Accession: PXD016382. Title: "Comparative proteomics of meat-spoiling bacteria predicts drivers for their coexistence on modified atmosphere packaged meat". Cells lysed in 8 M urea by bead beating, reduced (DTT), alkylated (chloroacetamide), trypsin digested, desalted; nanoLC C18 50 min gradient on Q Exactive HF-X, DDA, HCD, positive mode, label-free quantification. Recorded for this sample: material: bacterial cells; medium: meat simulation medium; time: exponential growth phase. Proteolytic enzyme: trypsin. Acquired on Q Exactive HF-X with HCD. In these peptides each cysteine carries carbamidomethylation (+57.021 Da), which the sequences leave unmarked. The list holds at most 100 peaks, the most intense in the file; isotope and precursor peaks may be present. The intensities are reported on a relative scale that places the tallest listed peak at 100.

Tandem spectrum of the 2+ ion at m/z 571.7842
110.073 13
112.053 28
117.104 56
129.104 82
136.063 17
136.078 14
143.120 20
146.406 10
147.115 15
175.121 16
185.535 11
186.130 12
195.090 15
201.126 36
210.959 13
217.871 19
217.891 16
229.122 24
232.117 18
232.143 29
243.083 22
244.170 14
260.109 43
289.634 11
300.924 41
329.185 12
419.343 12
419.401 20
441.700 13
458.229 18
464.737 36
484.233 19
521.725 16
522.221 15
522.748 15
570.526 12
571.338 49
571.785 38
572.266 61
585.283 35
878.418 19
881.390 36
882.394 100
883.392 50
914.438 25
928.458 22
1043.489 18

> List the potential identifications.
- VEDTLTHDGR (confidence 0.99)

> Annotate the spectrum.
H immonium: 110.073
y1+: 175.121
a2+: 201.126
b2+: 229.122
y2+: 232.143
y4+: 484.233
parent++: 571.785
y5+: 585.283
y8+: 914.438
y9+: 1043.489

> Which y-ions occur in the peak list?
y1, y2, y4, y5, y8 and y9.